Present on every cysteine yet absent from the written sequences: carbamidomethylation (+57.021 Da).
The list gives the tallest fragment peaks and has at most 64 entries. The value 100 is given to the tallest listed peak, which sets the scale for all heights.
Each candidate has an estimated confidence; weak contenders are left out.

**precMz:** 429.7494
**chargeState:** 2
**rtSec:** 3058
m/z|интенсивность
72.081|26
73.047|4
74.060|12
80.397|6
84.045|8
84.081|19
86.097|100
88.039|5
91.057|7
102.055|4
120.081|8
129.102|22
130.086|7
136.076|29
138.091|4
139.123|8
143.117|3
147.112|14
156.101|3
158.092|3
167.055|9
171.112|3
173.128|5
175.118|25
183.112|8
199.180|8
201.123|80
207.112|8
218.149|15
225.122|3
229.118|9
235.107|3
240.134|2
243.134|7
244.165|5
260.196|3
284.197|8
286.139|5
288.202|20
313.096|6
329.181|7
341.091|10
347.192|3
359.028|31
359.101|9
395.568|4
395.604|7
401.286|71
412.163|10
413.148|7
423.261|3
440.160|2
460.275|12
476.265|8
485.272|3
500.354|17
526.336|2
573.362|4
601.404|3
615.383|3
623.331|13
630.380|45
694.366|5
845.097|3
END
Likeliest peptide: DLGLLEAK, 99%
Formula: C38H67N9O13 | Precursor mass error: -1.8 ppm | Intensity explained: 48% | Bond coverage: 6 of 7 | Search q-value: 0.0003 | Source protein: PH domain-containing protein (G4VRK9) | Residues: 708-715 | Protein's organism: Schistosoma mansoni
Identified fragments: 84.05 -> imm. E-H2O, 84.08 -> imm. K-NH3, 86.10 -> imm. L/I, 88.04 -> a1+, 102.06 -> imm. E, 129.10 -> y1-H2O+, 130.09 -> y1-NH3+, 143.12 -> internal-LG-CO, 147.11 -> y1+, 171.11 -> internal-LG, 201.12 -> a2+, 218.15 -> y2+, 225.12 -> internal-LE-H2O, 229.12 -> b2+, 243.13 -> internal-LE, 284.20 -> internal-LGL, 286.14 -> b3+, 329.18 -> y3-H2O+, 347.19 -> y3+, 460.28 -> y4+, 573.36 -> y5+, 630.38 -> y6+

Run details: The sample derives from Schistosoma mansoni. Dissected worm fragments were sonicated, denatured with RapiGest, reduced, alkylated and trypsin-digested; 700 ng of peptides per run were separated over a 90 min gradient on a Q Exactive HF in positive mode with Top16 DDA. Cleavage enzyme: trypsin. Data acquired on Q Exactive HF.